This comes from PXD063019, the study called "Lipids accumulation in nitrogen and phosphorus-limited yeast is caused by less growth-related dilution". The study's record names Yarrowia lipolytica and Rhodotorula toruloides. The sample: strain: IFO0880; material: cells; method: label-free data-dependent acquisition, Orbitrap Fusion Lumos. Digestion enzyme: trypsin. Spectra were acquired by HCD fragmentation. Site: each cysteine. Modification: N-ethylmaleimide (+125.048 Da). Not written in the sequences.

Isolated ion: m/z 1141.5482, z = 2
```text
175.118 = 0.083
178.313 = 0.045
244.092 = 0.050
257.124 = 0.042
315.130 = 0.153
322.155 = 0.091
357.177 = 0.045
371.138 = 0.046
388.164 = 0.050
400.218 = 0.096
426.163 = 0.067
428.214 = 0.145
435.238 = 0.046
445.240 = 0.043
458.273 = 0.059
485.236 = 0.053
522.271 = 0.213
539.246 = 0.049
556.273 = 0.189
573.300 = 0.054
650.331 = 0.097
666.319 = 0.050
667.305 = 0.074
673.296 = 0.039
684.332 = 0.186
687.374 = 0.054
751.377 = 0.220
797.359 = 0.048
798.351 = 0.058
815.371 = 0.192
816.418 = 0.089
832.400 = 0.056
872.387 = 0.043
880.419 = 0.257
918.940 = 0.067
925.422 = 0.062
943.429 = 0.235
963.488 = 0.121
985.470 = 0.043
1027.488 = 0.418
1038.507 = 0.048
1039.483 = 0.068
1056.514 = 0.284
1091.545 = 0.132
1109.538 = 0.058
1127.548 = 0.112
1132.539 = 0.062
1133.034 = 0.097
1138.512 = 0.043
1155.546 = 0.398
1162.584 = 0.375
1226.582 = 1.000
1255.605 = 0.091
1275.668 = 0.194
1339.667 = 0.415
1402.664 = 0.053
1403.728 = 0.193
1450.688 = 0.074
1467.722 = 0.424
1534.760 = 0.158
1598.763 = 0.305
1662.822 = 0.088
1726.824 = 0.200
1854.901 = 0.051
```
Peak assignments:
y1: 175.12
y2: 322.16
y3: 435.24
y4: 522.27
y5: 650.33
y6: 751.38
y7: 880.42
y8: 1027.49
y9: 1155.55
y10: 1226.58
y11: 1339.67
y12: 1467.72
y13: 1598.76
y14: 1726.82
b4: 315.13
b5: 428.21
b6: 556.27
b7: 684.33
b8: 815.37
b9: 943.43
b10: 1056.51
b11: 1127.55
b12: 1255.61
y4-CH4SO: 458.27
y6-CH4SO: 687.37
y7-CH4SO: 816.42
y8-CH4SO: 963.49
y9-CH4SO: 1091.55
y9-NH3: 1138.51
y10-CH4SO: 1162.58
y11-CH4SO: 1275.67
y12-CH4SO: 1403.73
y12-NH3: 1450.69
y13-CH4SO: 1534.76
y14-CH4SO: 1662.82
y15-H2O++: 918.94
b6-NH3: 539.25
b7-H2O: 666.32
b7-NH3: 667.31
b8-H2O: 797.36
b8-NH3: 798.35
b9-H2O: 925.42
b10-H2O: 1038.51
b10-NH3: 1039.48
b11-H2O: 1109.54
a5: 400.22
parent-H2O++: 1132.54
parent-NH3++: 1133.03
internal AGD: 244.09
internal QQ: 257.12
internal DLQ: 357.18
internal QQM: 388.16
internal DLQQ: 485.24
Top hit: AAGDLQQMQIAQFETQSLM[Oxidation]R
Estimated probability: 99%
PTMs: oxidation on M19; Monoisotopic mass: 2281.0831 Da; Mass error: -0.5 ppm; Bond coverage: 16 of 19